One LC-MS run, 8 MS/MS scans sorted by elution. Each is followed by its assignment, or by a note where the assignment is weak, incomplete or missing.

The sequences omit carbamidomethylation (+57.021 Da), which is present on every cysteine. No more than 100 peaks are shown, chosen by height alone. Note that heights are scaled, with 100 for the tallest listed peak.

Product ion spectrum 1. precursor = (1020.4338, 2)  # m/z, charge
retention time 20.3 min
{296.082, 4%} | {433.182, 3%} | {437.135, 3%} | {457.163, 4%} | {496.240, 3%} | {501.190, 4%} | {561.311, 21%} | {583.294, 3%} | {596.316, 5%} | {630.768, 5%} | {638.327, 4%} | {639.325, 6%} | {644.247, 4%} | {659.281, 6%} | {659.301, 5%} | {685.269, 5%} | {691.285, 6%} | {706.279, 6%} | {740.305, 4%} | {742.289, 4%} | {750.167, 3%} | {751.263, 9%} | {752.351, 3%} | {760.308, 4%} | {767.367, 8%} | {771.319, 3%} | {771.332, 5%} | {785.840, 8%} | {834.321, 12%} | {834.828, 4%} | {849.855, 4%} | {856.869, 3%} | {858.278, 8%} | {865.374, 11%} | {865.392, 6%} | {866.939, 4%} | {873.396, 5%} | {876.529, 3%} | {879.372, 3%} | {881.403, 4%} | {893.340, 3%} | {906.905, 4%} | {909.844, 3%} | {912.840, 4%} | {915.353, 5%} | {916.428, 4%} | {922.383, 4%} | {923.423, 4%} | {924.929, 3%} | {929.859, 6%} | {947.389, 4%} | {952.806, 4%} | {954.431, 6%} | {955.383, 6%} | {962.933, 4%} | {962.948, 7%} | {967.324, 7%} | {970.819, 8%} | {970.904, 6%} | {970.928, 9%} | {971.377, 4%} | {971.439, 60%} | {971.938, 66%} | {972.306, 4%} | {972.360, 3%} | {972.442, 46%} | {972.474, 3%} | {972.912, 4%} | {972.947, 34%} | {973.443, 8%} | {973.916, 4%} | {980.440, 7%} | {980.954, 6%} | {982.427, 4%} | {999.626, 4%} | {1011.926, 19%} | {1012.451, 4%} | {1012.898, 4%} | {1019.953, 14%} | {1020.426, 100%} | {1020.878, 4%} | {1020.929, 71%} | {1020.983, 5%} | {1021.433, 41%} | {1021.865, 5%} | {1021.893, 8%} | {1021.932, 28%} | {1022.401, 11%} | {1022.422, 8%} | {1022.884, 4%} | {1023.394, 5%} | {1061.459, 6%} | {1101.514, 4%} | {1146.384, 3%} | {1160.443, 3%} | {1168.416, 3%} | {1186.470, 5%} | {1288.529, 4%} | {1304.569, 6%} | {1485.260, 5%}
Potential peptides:
1) LTSAHQENTSLS(ph)EEEER (95%)
Mods: phosphorylation on S12
Theoretical neutral mass: 2038.8481 Da
Share of listed intensity explained: 58%
Labelled peaks: 1020.426 is precursor++; 1020.929 is precursor++ iso1; 971.938 is precursor-H3PO4++ iso1; 971.439 is precursor-H3PO4++; 972.442 is precursor-H3PO4++ iso2; 1021.433 is precursor++ iso2; 972.947 is precursor-H3PO4++ iso3; 1021.932 is precursor++ iso3; 1011.926 is precursor-NH3++; 834.321 is y13++; 767.367 is b7; 858.278 is y6; 691.285 is y5; 1304.569 is y11-H3PO4; 955.383 is y16-NH3++; 1061.459 is y9-H3PO4; 873.396 is y7-H3PO4; 760.308 is y6-H3PO4; 638.327 is b6; 971.377 is y7; 834.828 is y13++ iso1; 881.403 is b8

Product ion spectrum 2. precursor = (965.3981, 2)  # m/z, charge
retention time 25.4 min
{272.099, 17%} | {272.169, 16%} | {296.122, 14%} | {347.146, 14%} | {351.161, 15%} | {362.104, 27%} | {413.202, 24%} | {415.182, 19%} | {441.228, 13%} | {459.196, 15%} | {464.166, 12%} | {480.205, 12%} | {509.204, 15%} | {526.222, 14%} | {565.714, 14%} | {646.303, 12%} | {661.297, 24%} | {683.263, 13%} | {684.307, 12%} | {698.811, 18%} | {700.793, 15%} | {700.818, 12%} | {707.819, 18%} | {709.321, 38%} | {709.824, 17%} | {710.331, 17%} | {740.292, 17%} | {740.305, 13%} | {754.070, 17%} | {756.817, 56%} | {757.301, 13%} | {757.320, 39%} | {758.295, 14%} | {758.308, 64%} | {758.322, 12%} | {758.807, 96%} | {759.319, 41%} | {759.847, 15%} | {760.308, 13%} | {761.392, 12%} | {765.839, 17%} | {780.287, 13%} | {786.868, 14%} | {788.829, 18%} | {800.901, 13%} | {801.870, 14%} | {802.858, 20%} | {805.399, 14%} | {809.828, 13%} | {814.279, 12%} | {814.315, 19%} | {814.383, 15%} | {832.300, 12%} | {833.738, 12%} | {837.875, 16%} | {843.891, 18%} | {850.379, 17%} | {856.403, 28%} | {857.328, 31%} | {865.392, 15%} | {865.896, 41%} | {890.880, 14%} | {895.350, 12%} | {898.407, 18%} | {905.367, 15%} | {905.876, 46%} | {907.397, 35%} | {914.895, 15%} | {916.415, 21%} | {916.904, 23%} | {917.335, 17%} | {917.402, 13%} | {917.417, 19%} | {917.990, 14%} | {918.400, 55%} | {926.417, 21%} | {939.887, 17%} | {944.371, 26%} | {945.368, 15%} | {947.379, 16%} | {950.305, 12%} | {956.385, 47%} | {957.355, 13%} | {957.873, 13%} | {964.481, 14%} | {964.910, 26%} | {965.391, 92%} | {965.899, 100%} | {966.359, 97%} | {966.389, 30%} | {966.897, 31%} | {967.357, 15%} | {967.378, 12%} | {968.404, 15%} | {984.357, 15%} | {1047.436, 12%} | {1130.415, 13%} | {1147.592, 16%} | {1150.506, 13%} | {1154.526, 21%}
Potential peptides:
1) EPSTPPS(ph)PISSSSSSCSR (90%)
Mods: phosphorylation on S7
Theoretical neutral mass: 1928.7823 Da
Share of listed intensity explained: 31%
Labelled peaks: 965.899 is precursor++ iso1; 758.807 is y14++ iso1; 965.391 is precursor++; 758.308 is y14++; 956.385 is precursor-H2O++; 709.321 is y14-H3PO4++; 857.328 is y8; 944.371 is y9; 916.415 is precursor-H3PO4++; 1154.526 is y11; 415.182 is b4; 709.824 is y14-H3PO4++ iso1; 710.331 is y14-H3PO4++ iso2; 968.404 is b9-H2O; 700.793 is y13-H2O++; 759.847 is y15-H3PO4++; 509.204 is y4; 945.368 is y9 iso1; 296.122 is b3-H2O; 683.263 is y6

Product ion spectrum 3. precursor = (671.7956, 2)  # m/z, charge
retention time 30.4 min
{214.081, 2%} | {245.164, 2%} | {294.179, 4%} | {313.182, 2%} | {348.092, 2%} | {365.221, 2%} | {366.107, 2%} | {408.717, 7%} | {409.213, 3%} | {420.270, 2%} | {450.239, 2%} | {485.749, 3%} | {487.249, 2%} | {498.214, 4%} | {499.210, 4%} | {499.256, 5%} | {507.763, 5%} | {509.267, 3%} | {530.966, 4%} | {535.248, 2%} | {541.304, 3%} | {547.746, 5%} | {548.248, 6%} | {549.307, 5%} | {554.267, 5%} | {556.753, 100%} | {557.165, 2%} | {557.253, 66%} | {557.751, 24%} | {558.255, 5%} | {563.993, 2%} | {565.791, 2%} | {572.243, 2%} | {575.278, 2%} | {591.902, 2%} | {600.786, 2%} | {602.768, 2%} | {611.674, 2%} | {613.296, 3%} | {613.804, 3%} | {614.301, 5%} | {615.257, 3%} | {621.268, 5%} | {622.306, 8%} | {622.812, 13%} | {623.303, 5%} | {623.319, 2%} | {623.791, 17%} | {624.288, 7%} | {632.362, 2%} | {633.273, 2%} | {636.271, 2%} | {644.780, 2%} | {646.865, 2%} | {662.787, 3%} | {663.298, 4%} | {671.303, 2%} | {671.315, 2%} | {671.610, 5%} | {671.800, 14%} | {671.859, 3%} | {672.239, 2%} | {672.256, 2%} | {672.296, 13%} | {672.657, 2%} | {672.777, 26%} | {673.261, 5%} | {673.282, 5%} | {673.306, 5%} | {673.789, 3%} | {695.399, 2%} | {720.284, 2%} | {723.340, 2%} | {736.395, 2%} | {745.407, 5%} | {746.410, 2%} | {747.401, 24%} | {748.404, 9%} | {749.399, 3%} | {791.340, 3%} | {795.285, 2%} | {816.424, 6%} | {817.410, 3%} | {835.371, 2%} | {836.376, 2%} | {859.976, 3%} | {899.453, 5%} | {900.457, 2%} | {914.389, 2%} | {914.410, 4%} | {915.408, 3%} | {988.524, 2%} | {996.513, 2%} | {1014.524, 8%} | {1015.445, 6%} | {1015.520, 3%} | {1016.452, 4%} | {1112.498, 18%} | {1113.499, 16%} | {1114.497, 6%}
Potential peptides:
1) TEPTS(ph)PTPSAFK (99%)
Mods: phosphorylation on S5
Theoretical neutral mass: 1341.5854 Da
Share of listed intensity explained: 62%
Labelled peaks: 556.753 is y10++; 557.253 is y10++ iso1; 557.751 is y10++ iso2; 747.401 is y7; 1112.498 is y10; 1113.499 is y10 iso1; 671.800 is precursor++; 622.812 is precursor-H3PO4++; 748.404 is y7 iso1; 1014.524 is y10-H3PO4; 408.717 is y8-H3PO4++; 1015.445 is y9; 548.248 is y10-NH3++; 1114.497 is y10 iso2; 816.424 is y8-H3PO4; 507.763 is y10-H3PO4++; 621.268 is y11++; 547.746 is y10-H2O++; 549.307 is y5; 558.255 is y10++ iso3; 498.214 is b5-H3PO4; 914.410 is y8; 1016.452 is y9 iso1; 294.179 is y2; 663.298 is precursor-NH3++; 1015.520 is y10-H3PO4 iso1; 915.408 is y8 iso1; 662.787 is precursor-H2O++; 365.221 is y3; 366.107 is int PTS(ph); 348.092 is int PTS(ph)-H2O

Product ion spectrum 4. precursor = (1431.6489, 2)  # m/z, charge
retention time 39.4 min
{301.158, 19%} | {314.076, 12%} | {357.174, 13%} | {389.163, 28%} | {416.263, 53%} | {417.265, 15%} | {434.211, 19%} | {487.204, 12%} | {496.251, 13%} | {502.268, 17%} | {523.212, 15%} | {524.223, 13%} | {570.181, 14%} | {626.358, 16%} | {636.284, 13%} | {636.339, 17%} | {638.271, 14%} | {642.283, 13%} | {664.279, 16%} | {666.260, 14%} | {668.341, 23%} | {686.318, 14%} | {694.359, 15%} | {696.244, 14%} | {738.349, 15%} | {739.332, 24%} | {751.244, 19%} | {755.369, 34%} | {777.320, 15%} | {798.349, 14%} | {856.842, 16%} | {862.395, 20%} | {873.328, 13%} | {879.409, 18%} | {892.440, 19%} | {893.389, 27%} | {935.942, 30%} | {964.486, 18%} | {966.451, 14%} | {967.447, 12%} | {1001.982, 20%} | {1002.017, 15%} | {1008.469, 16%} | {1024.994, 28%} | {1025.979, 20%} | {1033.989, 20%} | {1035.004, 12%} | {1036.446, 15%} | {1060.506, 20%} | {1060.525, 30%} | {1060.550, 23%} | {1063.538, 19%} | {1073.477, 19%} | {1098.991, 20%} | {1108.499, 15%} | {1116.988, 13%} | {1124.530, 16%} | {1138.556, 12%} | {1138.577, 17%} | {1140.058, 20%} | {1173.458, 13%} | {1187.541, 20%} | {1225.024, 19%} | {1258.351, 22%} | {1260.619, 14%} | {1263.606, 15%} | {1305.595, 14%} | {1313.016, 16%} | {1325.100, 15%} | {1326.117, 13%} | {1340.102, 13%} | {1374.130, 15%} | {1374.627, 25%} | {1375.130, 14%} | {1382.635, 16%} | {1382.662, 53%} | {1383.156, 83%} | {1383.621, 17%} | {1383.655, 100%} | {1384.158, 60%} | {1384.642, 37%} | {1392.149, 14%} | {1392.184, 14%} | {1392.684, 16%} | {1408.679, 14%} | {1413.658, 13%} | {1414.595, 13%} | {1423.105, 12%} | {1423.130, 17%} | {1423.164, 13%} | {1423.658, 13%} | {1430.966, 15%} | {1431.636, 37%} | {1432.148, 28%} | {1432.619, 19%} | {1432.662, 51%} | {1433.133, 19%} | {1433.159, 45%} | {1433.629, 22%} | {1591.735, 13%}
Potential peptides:
1) LNECIS(ph)PVANEMNHLPAHSHDLQR (90%)
Mods: phosphorylation on S6
Theoretical neutral mass: 2861.2738 Da
Share of listed intensity explained: 33%
Labelled peaks: 1383.655 is precursor-H3PO4++ iso2; 1383.156 is precursor-H3PO4++ iso1; 1384.158 is precursor-H3PO4++ iso3; 416.263 is y3; 1382.662 is precursor-H3PO4++; 1431.636 is precursor++; 755.369 is y6; 1060.525 is y9; 1432.148 is precursor++ iso1; 1024.994 is y18-NH3++; 668.341 is y5; 892.440 is y7; 1423.130 is precursor-NH3++; 1124.530 is y20-H3PO4++; 1108.499 is y19-NH3++; 738.349 is y6-NH3; 417.265 is y3 iso1; 966.451 is b9-H3PO4; 1116.988 is y19++; 357.174 is b3; 967.447 is b9-H3PO4 iso1

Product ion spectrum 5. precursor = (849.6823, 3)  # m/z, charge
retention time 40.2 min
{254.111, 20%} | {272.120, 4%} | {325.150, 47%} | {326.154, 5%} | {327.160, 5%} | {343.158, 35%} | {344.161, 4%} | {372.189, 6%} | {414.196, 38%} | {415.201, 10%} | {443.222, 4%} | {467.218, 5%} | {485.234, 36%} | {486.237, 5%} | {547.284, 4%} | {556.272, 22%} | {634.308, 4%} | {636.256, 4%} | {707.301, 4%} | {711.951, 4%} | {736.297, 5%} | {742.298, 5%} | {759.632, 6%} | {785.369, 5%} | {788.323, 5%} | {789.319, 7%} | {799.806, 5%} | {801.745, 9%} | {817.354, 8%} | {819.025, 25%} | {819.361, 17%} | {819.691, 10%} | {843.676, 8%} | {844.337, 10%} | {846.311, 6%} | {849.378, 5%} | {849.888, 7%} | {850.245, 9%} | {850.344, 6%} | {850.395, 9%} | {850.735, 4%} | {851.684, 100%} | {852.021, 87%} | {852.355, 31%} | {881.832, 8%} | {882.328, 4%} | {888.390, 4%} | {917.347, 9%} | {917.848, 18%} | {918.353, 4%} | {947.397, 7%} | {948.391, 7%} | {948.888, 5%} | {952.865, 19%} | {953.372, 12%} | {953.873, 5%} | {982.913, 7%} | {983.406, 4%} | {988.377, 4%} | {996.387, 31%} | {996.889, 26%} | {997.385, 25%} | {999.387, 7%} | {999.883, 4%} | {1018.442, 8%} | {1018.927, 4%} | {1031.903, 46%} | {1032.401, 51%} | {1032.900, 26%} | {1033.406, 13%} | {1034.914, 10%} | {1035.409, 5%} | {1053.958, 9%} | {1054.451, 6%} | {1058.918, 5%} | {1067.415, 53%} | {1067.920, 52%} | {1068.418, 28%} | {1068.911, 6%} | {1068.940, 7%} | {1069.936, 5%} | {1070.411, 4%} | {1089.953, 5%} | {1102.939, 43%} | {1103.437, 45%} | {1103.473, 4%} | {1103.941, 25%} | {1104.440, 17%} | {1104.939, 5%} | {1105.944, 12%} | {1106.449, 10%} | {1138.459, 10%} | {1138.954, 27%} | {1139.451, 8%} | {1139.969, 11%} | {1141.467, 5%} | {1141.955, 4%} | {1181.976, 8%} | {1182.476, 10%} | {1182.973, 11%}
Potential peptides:
1) AASAAAAS(ph)AAAASAASGS(ph)PGPGEGSAGGEK (45%)
2) AASAAAAS(ph)AAAASAAS(ph)GSPGPGEGSAGGEK (10%)
The doubt is over which residue is modified.
Labelled peaks for the first candidate: 843.676 is precursor-H2O+++; 947.397 is b12-H2O; 372.189 is b5; 443.222 is b6; 888.390 is y10

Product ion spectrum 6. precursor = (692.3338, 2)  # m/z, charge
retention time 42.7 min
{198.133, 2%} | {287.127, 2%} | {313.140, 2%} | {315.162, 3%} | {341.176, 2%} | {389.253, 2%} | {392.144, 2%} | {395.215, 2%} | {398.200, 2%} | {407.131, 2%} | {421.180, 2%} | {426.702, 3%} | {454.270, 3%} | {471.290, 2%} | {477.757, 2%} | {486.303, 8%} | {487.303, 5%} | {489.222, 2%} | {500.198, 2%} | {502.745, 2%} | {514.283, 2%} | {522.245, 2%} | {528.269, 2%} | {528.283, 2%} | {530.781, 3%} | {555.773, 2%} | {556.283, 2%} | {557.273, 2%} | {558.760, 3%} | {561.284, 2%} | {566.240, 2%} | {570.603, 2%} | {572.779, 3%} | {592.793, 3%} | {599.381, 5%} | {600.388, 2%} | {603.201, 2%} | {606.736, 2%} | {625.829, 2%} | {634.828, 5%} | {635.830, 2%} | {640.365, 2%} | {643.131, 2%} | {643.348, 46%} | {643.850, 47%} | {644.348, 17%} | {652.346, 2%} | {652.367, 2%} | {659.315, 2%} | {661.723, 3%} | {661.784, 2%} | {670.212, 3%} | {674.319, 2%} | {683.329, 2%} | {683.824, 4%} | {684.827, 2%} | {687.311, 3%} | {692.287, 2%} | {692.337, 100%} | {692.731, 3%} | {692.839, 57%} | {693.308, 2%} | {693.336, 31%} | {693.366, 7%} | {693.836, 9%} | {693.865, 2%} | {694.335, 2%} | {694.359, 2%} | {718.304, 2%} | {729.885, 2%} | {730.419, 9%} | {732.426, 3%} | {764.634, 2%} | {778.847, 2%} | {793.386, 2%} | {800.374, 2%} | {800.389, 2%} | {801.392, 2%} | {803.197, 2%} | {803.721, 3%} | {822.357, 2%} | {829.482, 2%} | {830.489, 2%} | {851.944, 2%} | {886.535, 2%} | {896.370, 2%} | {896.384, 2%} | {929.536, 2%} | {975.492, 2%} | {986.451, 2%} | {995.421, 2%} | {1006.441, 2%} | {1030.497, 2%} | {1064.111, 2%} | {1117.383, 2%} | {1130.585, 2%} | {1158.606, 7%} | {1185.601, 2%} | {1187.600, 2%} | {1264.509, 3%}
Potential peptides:
1) KS(ph)DSGVMLPTLR (65%)
2) KSDS(ph)GVMLPTLR (30%)
The doubt is over which residue is modified.
Labelled peaks for the first candidate: 643.850 is precursor-H3PO4++ iso1; 643.348 is precursor-H3PO4++; 644.348 is precursor-H3PO4++ iso2; 730.419 is y6; 486.303 is y4; 599.381 is y5; 487.303 is y4 iso1; 683.824 is precursor-NH3++; 687.311 is b7-H3PO4; 389.253 is y3; 829.482 is y7; 683.329 is precursor-H2O++; 556.283 is b11-H3PO4++; 995.421 is b9; 800.389 is b8-H3PO4; 600.388 is y5 iso1; 801.392 is b8-H3PO4 iso1; 830.489 is y7 iso1

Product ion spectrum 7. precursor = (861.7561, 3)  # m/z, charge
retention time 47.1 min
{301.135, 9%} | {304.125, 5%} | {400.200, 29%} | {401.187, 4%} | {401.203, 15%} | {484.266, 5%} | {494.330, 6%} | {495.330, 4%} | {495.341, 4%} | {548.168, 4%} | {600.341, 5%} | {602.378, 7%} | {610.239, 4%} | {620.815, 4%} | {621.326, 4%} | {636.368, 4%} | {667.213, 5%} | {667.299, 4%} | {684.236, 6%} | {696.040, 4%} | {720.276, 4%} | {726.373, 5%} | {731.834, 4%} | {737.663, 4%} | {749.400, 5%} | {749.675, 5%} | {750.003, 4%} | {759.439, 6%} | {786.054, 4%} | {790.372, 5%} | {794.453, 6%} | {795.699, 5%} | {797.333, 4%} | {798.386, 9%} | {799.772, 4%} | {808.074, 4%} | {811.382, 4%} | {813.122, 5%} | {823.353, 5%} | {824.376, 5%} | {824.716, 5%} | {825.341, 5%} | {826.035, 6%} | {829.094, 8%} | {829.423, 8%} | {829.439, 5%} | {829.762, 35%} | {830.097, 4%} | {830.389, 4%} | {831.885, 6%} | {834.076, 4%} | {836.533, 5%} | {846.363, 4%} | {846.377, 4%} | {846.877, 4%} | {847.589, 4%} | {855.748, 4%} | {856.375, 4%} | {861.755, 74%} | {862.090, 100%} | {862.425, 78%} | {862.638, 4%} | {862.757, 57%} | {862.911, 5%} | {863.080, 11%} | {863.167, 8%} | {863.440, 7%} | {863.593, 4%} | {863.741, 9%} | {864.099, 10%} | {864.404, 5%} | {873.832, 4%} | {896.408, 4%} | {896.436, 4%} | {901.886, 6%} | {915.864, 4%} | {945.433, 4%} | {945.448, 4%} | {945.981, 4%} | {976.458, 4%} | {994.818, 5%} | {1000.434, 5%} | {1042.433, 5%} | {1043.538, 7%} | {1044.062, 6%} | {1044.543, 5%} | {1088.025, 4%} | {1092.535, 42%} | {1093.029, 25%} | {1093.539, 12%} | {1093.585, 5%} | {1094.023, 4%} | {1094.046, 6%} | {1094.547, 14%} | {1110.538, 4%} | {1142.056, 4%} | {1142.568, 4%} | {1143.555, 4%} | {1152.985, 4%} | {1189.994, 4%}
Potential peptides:
1) YHVPVVVVPEGS(ph)ASDTHEQAILR (65%)
2) YHVPVVVVPEGSAS(ph)DTHEQAILR (15%)
The doubt is over which residue is modified.
Labelled peaks for the first candidate: 862.090 is precursor+++ iso1; 862.425 is precursor+++ iso2; 861.755 is precursor+++; 862.757 is precursor+++ iso3; 1092.535 is y20++; 400.200 is b3; 1093.029 is y20++ iso1; 401.203 is b3 iso1; 1093.539 is y20++ iso2; 301.135 is b2; 829.094 is precursor-H3PO4+++; 829.423 is precursor-H3PO4+++ iso1; 1043.538 is y20-H3PO4++; 494.330 is int PVVVV; 1094.046 is y20++ iso3; 794.453 is b7; 484.266 is y8++; 1142.056 is y21++; 797.333 is y14++; 620.815 is y11++

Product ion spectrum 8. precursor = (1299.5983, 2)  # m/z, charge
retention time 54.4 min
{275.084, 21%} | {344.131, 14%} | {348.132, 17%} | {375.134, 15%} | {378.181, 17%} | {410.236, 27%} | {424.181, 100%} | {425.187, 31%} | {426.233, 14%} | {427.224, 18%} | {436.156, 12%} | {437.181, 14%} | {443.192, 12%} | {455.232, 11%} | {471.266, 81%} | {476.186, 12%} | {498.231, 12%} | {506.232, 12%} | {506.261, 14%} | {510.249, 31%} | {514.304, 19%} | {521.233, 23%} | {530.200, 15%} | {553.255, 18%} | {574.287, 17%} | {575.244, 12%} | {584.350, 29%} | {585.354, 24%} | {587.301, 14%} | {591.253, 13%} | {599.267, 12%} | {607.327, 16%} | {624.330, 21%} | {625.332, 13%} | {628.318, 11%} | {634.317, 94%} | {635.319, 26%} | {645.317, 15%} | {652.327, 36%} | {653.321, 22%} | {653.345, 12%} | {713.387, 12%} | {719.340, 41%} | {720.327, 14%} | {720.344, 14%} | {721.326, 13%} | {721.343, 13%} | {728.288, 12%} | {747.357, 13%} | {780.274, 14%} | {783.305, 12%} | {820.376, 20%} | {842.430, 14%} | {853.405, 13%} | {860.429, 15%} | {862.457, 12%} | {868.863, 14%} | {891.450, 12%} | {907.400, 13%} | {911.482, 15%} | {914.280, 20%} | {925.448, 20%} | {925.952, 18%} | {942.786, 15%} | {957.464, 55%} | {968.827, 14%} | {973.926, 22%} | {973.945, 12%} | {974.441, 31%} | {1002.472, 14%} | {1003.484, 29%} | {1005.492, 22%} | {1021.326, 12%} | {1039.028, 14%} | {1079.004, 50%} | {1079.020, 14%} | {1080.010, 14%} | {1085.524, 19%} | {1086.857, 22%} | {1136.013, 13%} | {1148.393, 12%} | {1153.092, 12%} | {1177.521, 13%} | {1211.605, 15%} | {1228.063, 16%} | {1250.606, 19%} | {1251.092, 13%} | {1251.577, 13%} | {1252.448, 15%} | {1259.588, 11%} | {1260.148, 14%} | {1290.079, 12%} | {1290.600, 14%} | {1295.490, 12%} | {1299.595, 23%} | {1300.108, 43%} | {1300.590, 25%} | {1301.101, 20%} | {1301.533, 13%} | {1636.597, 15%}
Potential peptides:
1) EPSQPLPLPSEGS(ph)LEDEELPAQR (75%)
2) EPSQPLPLPS(ph)EGSLEDEELPAQR (15%)
The doubt is over which residue is modified.
Labelled peaks for the first candidate: 424.181 is b4-H2O; 634.317 is b6-H2O; 471.266 is y4; 957.464 is y8; 1079.004 is y19++; 652.327 is b6; 425.187 is b4-H2O iso1; 584.350 is y5; 410.236 is int LPAQ; 635.319 is b6-H2O iso1; 521.233 is b5-H2O; 1299.595 is precursor++; 624.330 is a6; 1250.606 is precursor-H3PO4++; 426.233 is int SQPL; 842.430 is y7; 1290.600 is precursor-H2O++; 868.863 is y15++; 625.332 is a6 iso1; 1177.521 is y21-H2O++; 862.457 is b8; 973.945 is y17++; 713.387 is y6

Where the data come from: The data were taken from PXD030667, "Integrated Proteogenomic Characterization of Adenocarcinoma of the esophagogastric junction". The sample was obtained from Homo sapiens. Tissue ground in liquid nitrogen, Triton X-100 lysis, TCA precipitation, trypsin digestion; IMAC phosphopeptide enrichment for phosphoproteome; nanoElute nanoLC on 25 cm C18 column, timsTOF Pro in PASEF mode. The sample was digested using trypsin.